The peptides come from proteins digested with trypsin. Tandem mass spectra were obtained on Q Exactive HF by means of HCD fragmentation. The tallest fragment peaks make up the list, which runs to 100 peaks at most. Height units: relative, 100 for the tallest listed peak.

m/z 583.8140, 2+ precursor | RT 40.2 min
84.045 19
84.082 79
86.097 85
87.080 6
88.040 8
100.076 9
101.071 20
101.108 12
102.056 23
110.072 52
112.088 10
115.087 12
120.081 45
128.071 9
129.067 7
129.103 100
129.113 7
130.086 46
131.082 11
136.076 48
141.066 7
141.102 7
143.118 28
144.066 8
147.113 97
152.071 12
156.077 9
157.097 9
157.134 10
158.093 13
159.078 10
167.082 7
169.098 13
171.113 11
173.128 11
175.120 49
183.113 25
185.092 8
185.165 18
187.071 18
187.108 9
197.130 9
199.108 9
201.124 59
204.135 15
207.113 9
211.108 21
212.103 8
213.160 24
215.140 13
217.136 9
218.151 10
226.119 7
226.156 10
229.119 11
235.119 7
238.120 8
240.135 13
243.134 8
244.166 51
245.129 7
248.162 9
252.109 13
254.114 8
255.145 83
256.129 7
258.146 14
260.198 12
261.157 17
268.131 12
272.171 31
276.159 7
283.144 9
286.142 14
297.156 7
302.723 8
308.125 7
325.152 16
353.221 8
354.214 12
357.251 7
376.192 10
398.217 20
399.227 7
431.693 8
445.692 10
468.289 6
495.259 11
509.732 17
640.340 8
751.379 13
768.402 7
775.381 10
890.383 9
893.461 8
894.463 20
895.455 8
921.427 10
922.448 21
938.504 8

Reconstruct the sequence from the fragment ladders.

Precursor m/z 583.8140 at 2+ works out to 1165.613 Da neutral mass.

Starting from water plus a proton (19.018), the y series reads from the C-terminus:
y1 147.113: +128.095 = K
y2 261.157: +114.044 = N
y3 398.217: +137.060 = H
y5 640.340: +242.123 = a gap that fits E + L/I, or K + N (order open)
y6 768.402: +128.062 = Q
y8 938.504: +170.102 = a gap that fits A + V, or G + L/I (order open)
What remains between the final y ion and the whole peptide (MH+)? 228.12 = a gap that fits D + L/I, or E + V (order open)

b ions, from the N-terminus, starting at a proton (1.007):
b2 229.119: +228.112 = a gap that fits D + L/I, or E + V, or M + P (order open)
b3 286.142: +57.023 = G
b4 399.227: +113.085 = L/I

Combined: [gap 228.112]GLQ[gap 242.123]HNK. These steps give only the mass of each gap. L = Leu or Ile.

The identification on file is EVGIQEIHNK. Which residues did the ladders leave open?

228.112 = EV (calculated 228.111)
242.123 = EI (calculated 242.127)
Its calculated mass is 1165.609 Da, and the precursor gives 1165.613.

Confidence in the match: near certain
Ions assigned: y1 (147.113); y2 (261.157); y3 (398.217); y5 (640.340); y6 (768.402); y8 (938.504); b2 (229.119); b3 (286.142); b4 (399.227); y1-H2O (129.103); y1-NH3 (130.086); y6-NH3 (751.379); y6-NH3^2 (376.192); b2-H2O (211.108); b3-H2O (268.131); a1 (102.056); a2 (201.124); a3 (258.146); immonium E-H2O (84.045); immonium K-NH3 (84.082); immonium L/I (86.097); immonium Q (101.071); immonium K (101.108); immonium H (110.072)